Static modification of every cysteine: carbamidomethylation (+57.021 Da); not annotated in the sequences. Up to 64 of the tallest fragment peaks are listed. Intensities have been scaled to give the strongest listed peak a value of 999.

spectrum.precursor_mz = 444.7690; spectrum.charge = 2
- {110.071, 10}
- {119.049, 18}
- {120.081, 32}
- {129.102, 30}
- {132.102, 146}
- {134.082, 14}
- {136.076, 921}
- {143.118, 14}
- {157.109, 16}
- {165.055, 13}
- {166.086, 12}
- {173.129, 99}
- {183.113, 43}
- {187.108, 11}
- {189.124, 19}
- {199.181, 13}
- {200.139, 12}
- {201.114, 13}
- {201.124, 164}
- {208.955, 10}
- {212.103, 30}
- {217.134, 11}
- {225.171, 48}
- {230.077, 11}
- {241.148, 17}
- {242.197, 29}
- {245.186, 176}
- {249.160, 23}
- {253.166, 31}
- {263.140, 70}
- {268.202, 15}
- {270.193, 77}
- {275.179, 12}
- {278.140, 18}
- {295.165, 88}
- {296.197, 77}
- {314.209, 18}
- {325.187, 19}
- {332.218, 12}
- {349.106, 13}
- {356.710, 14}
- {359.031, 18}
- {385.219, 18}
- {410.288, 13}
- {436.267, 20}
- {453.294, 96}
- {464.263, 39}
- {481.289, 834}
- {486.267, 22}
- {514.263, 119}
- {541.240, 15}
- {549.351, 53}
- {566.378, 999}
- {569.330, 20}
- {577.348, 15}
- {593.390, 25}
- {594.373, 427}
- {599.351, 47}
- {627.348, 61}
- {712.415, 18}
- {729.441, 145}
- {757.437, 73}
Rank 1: RLPNIYL [0.95]
Modifications: none | Molecular formula: C42H69N11O10 | Precursor error: +0.6 ppm | Share of listed intensity explained: 73% | Bond coverage: 4 of 6 | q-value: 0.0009 | Protein: Mitochondrial prohibitin complex protein 1 (phb-1, Q9BKU4) | Position in protein: 105-111 | Organism: Caenorhabditis elegans | Peptide ends: one end was not made by the enzyme | Order not fixed by the main ion series: R1-L2, P3-N4
Peak identities:
132.10: y1+
295.17: y2+
270.19: b2+
481.29: b4+
241.15: b4++
594.37: b5+
757.44: b6+
253.17: b2-NH3+
464.26: b4-NH3+
577.35: b5-NH3+
242.20: a2+
453.29: a4+
566.38: a5+
729.44: a6+
212.10: PN internal
325.19: LPN internal
136.08: imm Y

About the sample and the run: Taxonomy: Caenorhabditis elegans. Conditions of this sample: strain: syp-4::ha(ie29); gfp::cosa-1(meIs8); genotype: HA-tagged SYP-4, GFP-tagged COSA-1; material: meiotic nuclei from germline; time: young adult (48 hours after L1); medium: peptone-enriched nematode growth medium with E. coli OP50; treatment: bait: anti-HA antibody (SYP-4::HA); extract: anti-HA immunoprecipitation, in-gel digestion. Proteolytic enzyme: chymotrypsin.